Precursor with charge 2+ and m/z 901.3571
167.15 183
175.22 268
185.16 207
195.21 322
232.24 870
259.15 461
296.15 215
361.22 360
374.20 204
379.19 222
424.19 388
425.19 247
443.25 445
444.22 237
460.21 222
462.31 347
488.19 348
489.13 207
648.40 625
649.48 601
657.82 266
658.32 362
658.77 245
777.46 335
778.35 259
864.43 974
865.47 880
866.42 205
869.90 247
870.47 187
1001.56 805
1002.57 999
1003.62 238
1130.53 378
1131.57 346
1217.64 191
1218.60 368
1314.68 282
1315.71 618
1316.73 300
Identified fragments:
m/z 175.22: y1
m/z 232.24: y2
m/z 259.15: b2
m/z 361.22: y3
m/z 374.20: b3
m/z 460.21: a4
m/z 462.31: y4
m/z 488.19: b4
m/z 648.40: y5
m/z 657.82: y11++
m/z 777.46: y6
m/z 864.43: y7
m/z 1001.56: y8
m/z 1130.53: y9
m/z 1217.64: y10
m/z 1314.68: y11
ID: [Gln->pyro-Glu]-QM[Oxidation]DNPSEHSEWTEGR (prob. 99%)
Modified residues: cyclisation to pyroglutamate on the N-terminus and oxidation on M2
Elemental formula: C73H104N22O30S
Error: -0.7 ppm
Explained intensity: 45%
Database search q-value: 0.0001
Protein match: Kinectin isoform X1 (LOC409414, A0A7M7L2R2)
Location: 307-321
Observed mass: 1800.700 Da

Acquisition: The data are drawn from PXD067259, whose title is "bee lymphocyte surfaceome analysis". Taxonomy: Apis mellifera. Sample conditions: material: hemocytes; extract: cell-surface tryptic shaving peptides. Enzyme: trypsin. These are HCD spectra acquired on Orbitrap Exploris 240. MS2 resolution: low (0.5 m/z tolerance).